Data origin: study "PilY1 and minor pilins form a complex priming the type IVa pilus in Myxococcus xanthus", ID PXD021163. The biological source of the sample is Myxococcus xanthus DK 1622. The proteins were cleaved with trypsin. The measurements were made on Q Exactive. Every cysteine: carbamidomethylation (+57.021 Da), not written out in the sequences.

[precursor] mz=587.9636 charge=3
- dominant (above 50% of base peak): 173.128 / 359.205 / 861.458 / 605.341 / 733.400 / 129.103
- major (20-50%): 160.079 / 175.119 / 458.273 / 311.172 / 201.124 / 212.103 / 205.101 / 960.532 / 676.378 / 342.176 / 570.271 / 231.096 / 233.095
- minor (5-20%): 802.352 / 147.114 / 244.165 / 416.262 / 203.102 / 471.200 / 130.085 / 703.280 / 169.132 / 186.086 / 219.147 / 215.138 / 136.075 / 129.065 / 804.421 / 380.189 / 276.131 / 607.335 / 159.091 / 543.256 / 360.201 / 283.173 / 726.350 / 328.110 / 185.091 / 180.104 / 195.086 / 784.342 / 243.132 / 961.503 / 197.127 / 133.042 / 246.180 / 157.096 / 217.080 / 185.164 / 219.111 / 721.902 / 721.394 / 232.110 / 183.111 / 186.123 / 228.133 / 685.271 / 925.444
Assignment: MTPNVCVVGAGAFVPSR (firm)
PTMs: only the fixed ones | Intensity explained: 63% | Protein: Beta-ketoacyl-acyl carrier protein synthase (MXAN_7353, Q1CVW2) | Position in protein: 1-17 | Residues whose order the peaks leave open: M1-T2, P3-V5, G9-A10, P15-S16
Annotation: y1+ +R = 175.119, y3+ +PS = 359.205, y3++ = 180.104, y4+ +V = 458.273, y5+ +F = 605.341, y6+ +A = 676.378, y7+ +G = 733.400, y9+ +GA = 861.458, y10+ +V = 960.532, b2+ +MT = 233.095, b5+ +PNV = 543.256, b6+ +C = 703.280, b7+ +V = 802.352, y3-NH3+ = 342.176, b6-H2O+ = 685.271, b7-H2O+ = 784.342, a2+ = 205.101, GA internal = 129.065, VG-CO internal = 129.103, VG internal = 157.096, VP-CO internal = 169.132, PS internal = 185.091, GAG internal = 186.086, VP internal = 197.127, PN internal = 212.103, AF internal = 219.111, VGA internal = 228.133, PNV internal = 311.172, PNVC internal = 471.200, PNVCV internal = 570.271, C(cam) immonium = 133.042